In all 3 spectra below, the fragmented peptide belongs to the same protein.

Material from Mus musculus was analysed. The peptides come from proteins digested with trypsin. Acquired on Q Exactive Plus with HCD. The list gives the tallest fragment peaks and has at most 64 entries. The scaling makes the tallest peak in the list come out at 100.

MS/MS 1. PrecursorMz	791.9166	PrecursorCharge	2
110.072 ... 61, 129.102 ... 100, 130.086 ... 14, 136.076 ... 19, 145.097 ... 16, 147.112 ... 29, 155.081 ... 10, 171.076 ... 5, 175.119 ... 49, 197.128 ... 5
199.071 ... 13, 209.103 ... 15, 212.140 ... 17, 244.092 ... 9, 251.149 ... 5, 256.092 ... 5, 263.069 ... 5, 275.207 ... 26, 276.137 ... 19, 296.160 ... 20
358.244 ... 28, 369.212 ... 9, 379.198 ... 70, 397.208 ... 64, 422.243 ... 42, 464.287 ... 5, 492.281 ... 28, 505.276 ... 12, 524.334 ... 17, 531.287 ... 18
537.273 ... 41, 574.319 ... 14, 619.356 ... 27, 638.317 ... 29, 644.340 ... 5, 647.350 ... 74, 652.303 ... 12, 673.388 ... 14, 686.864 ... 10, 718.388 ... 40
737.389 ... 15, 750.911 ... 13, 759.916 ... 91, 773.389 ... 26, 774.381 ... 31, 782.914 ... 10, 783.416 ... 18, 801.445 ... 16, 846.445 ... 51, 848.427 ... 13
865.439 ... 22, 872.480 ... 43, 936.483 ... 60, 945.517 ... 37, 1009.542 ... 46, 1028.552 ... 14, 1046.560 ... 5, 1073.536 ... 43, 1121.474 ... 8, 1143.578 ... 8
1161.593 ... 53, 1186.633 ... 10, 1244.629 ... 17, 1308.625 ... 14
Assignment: [Gln->pyro-Glu]-QIATLHAQVTDM[Oxidation]KK (confident, 99%)
Annotation: 110.072 immonium H; 129.102 y1-H2O; 130.086 y1-NH3; 147.112 y1; 197.128 a2; 209.103 internal HA; 251.149 internal LH; 263.069 internal DM[Oxidation]; 275.207 y2; 276.137 internal M[Oxidation]K; 296.160 b3; 358.244 y3-CH4SO; 369.212 a4; 379.198 b4-H2O; 397.208 b4; 422.243 y3; 492.281 b5-H2O; 537.273 y4; 574.319 y5-CH4SO; 619.356 a6; 638.317 y5; 644.340 y11²⁺; 647.350 b6; 673.388 y6-CH4SO; 718.388 b7; 737.389 y6; 759.916 p-CH4SO²⁺; 782.914 p-H2O²⁺; 783.416 p-H2O²⁺ M+1; 801.445 y7-CH4SO; 846.445 b8; 848.427 y7-NH3; 865.439 y7; 872.480 y8-CH4SO; 936.483 y8; 945.517 b9; 1009.542 y9-CH4SO; 1028.552 b10-H2O; 1046.560 b10; 1073.536 y9; 1143.578 b11-H2O; 1161.593 b11; 1186.633 y10; 1244.629 b12-CH4SO; 1308.625 b12

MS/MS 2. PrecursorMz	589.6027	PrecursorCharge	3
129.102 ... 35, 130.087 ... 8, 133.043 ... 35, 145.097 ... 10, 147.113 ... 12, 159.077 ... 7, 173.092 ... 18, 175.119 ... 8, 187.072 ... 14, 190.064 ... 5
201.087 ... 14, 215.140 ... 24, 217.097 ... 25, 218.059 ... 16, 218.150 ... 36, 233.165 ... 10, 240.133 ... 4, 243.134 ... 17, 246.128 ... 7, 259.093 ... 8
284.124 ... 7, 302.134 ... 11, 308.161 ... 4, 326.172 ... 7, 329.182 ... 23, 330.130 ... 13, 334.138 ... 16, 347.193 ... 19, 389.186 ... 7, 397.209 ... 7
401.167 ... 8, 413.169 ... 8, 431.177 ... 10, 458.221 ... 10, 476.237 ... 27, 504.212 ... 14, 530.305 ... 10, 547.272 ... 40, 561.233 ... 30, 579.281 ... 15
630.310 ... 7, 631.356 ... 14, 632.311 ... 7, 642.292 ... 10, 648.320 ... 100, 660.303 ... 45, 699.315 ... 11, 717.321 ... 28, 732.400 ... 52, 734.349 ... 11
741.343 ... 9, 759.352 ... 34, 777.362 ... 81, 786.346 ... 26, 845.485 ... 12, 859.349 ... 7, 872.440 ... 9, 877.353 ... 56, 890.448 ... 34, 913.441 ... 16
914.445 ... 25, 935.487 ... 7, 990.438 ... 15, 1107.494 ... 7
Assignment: KMEDGVGC[Carbamidomethyl]LETAEEAK (confident, 99%)
Annotation: 129.102 y1-H2O; 130.087 y1-NH3; 133.043 immonium C(cam); 145.097 internal TA-CO; 147.113 y1; 173.092 internal TA; 190.064 internal GC[Carbamidomethyl]-CO; 201.087 internal AE; 215.140 internal LE-CO; 218.059 internal GC[Carbamidomethyl]; 218.150 y2; 243.134 internal LE; 259.093 internal EE; 284.124 internal ETA-H2O; 302.134 internal ETA; 329.182 y3-H2O; 330.130 internal AEE; 347.193 y3; 389.186 b3; 401.167 internal EDGV; 431.177 internal ETAE; 458.221 y4-H2O; 476.237 y4; 504.212 b4; 547.272 y5; 561.233 b5; 630.310 y6-H2O; 632.311 a6; 642.292 b6-H2O; 648.320 y6; 660.303 b6; 699.315 b7-H2O; 717.321 b7; 759.352 y7-H2O; 777.362 y7; 859.349 b8-H2O; 872.440 y8-H2O; 877.353 b8; 890.448 y8; 990.438 b9; 1107.494 y10

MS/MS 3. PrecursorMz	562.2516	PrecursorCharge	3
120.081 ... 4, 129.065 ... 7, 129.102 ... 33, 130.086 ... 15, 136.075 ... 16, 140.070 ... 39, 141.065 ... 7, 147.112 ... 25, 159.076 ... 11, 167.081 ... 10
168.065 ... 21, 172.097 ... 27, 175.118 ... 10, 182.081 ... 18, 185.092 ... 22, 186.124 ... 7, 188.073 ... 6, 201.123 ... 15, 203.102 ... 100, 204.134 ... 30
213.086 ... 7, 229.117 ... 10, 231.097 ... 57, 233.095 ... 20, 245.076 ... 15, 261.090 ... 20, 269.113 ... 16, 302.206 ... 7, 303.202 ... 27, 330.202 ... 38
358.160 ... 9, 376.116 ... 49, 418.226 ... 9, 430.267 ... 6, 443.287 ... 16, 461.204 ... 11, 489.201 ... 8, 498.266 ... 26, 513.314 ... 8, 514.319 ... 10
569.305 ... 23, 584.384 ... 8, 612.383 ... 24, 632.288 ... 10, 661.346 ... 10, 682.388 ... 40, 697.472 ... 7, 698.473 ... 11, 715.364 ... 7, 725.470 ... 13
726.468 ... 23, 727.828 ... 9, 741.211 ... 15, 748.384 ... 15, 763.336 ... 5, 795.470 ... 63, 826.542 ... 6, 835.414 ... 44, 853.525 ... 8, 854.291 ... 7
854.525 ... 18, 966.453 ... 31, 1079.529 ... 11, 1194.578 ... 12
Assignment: TEMEDLMSSKDDVGK (confident, 99%)
Annotation: 129.102 y1-H2O; 130.086 y1-NH3; 147.112 y1; 186.124 y2-H2O; 203.102 a2; 204.134 y2; 213.086 b2-H2O; 231.097 b2; 303.202 y3; 358.160 internal EDL; 376.116 internal MED; 418.226 y4; 489.201 internal MEDL; 661.346 y6; 727.828 y13²⁺; 748.384 y7; 835.414 y8; 966.453 y9; 1079.529 y10

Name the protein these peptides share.
Myosin-9 (Myh9, Q8VDD5).